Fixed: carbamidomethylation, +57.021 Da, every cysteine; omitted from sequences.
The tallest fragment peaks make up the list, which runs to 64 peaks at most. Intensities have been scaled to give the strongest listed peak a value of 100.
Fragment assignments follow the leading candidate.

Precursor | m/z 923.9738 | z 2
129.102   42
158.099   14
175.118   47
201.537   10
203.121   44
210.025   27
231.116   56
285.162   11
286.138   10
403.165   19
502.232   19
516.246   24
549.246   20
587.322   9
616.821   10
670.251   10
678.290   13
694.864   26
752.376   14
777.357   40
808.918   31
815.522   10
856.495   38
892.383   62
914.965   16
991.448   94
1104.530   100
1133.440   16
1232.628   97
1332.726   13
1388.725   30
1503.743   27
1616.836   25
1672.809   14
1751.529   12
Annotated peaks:
175.118: y1
549.246: y4
678.290: y5
777.357: y6
892.383: y7
991.448: y8
1104.530: y9
1232.628: y10
616.821: y10 2+
1388.725: y12
694.864: y12 2+
1503.743: y13
752.376: y13 2+
1616.836: y14
808.918: y14 2+
231.116: b2
516.246: b5
856.495: b8
1672.809: b15
203.121: a2
914.965: precursor-H2O 2+
286.138: internal LDG
ID: MVLDGVKLVDVECVDR
Conf.: confident
Formula: C78H135N21O26S2
Calculated mass: 1845.9329 Da
Error: +0.1 ppm
Intensity explained: 80%
Bond coverage: 12 of 15
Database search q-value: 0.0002
From protein: Trafficking protein particle complex subunit (C3747_97g160, A0A2V2WI27)
Residues: 58-73
Taxon: Trypanosoma cruzi
Order not fixed by the main ion series: M1-V2, C13-D15

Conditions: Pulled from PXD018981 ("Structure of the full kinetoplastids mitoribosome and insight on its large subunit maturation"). The study covers Leishmania tarentolae and Trypanosoma cruzi cruzi. Cryo-EM study of mitoribosomes purified from the kinetoplastid parasites Leishmania tarentolae and Trypanosoma cruzi. Proteomics of the purified mitoribosome samples identifies their protein composition. The two species are analysed separately, without a treatment comparison. Peptides were generated by digestion with trypsin. MS/MS acquired on Q Exactive.